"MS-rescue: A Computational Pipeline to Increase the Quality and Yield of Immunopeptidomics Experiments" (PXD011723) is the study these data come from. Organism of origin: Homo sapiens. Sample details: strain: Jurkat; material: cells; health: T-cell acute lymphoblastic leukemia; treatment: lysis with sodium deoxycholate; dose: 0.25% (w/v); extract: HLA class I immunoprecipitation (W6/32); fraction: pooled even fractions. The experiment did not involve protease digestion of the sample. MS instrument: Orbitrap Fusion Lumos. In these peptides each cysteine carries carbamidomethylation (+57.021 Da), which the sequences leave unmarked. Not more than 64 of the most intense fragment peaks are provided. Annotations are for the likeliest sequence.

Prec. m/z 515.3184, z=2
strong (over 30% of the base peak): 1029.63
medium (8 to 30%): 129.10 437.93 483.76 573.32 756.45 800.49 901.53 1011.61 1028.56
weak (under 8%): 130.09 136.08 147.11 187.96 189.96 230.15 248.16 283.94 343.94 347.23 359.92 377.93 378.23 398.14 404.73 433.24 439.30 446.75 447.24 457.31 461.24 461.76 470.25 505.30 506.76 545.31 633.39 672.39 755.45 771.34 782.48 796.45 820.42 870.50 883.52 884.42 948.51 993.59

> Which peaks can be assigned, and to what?
y1 (147.11) | y2 (248.16) | y3 (347.23) | y5 (573.32) | y6 (672.39) | y7 (800.49) | y8 (901.53) | b2 (230.15) | b4 (457.31) | b7 (782.48) | b8 (883.52) | y1-18 (129.10) | y1-17 (130.09) | b4-18 (439.30) | parent (1029.63)

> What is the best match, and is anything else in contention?
KTKVPEVTK
Match confidence: high, 99%
Likely also present: M(+15.99)SYKGSTLK (2+, m/z 515.76): b3 (398.14) | y5 (505.30) | y6 (633.39) | y7 (796.45) | b8 (884.42)